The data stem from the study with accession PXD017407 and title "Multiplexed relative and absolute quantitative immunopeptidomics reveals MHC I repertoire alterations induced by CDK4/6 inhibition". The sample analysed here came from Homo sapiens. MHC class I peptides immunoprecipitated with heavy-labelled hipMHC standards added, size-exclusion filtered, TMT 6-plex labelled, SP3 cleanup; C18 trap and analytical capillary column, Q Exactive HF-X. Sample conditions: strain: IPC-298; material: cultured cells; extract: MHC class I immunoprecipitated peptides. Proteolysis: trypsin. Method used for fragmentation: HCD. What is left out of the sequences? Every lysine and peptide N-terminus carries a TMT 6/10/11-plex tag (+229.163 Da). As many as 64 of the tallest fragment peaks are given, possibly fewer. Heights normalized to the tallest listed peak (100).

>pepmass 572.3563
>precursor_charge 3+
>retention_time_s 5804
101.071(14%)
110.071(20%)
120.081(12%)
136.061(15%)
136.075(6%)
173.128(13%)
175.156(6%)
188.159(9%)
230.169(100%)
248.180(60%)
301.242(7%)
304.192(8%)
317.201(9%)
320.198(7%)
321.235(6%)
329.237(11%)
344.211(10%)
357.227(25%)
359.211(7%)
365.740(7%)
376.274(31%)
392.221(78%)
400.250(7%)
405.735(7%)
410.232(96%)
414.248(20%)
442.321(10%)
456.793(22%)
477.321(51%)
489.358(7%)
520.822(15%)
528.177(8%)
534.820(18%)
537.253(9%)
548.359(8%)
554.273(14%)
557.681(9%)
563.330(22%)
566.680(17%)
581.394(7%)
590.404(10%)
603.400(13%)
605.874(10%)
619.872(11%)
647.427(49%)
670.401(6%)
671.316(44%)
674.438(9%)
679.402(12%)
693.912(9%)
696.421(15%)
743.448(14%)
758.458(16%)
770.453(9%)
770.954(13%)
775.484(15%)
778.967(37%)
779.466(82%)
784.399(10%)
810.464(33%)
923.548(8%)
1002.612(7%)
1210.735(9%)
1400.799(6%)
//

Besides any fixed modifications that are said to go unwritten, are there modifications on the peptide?
The answer is no.

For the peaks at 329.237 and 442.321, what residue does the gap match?
The spacing of 113.084 matches leucine or isoleucine (L/I), whose residue mass is 113.084.

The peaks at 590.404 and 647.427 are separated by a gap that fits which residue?
The two peaks differ by 57.023; this matches glycine (G), residue mass 57.021.

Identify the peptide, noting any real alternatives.
VLRDNIQGITK (confident, 99%)

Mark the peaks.
101.071	Q immonium
230.169	intact tag
301.242	a1
329.237	b1
357.227	b4^2+
376.274	y1
405.735	b5-NH3^2+
414.248	b5^2+
442.321	b2
477.321	y2
534.820	b7^2+
563.330	b8^2+
566.680	precursor-NH3^3+
581.394	b3-NH3
590.404	y3
619.872	b9^2+
647.427	y4
670.401	b10^2+
693.912	y10^2+
696.421	b4-NH3
758.458	y5-NH3
775.484	y5
810.464	b5-NH3
923.548	b6-NH3
1002.612	y7

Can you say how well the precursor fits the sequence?
Expected m/z 572.3575; deviation -2.1 ppm.

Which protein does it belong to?
Histone H4 (H4C1, P62805), residues 22 to 32.

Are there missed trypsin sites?
1 in total, after R3.